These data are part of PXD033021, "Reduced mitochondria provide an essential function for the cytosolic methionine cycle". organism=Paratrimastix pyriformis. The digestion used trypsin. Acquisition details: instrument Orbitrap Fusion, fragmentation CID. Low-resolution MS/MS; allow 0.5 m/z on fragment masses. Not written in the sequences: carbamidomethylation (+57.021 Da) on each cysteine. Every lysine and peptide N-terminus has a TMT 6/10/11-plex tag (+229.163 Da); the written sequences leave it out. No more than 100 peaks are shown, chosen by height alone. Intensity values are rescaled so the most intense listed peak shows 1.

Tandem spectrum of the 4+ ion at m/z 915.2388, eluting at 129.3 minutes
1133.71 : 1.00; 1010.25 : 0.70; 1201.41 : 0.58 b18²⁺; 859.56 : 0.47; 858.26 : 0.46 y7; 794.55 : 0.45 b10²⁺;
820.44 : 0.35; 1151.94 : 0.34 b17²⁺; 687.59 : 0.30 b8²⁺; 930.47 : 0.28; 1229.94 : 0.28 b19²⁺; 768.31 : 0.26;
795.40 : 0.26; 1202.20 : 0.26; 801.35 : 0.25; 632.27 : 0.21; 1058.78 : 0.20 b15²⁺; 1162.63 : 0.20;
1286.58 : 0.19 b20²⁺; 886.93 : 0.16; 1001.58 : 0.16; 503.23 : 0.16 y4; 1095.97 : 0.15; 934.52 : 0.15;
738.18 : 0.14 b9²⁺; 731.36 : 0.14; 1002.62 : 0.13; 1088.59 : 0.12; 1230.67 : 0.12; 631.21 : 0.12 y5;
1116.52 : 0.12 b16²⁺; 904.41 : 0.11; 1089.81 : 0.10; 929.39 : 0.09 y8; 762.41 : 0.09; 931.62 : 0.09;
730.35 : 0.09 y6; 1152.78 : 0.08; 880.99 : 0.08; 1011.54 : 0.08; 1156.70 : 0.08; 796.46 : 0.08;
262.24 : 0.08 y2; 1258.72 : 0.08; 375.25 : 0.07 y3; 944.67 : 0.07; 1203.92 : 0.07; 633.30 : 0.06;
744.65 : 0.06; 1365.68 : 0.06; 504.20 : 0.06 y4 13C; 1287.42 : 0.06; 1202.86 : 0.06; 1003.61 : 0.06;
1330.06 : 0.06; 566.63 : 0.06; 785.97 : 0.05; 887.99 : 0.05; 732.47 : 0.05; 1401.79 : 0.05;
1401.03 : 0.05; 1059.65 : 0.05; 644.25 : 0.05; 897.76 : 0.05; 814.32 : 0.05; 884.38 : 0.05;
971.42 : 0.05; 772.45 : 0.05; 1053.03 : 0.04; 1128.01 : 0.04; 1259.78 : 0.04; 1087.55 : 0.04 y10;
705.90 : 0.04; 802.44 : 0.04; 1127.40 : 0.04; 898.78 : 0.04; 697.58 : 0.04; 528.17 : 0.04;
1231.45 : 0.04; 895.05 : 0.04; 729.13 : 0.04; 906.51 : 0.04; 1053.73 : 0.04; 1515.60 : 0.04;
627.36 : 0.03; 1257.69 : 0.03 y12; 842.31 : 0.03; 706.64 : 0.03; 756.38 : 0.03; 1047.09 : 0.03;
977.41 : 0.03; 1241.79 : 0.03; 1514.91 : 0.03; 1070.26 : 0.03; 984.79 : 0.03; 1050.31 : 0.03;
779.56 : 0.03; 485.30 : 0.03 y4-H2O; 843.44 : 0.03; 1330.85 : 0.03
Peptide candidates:
1) SENVKDEITIEGNDIDAVGLSAAQVQQISR, probability 99%
Elemental formula: C149[13C]8H263N41[15N]2O56
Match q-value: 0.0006
From protein: 60S ribosomal protein L9 (PAPYR_7380, A0ABQ8UD58)
Organism: Paratrimastix pyriformis
Residues whose order the peaks leave open: S1-I8, E11-I15, S21-A22, S29-R30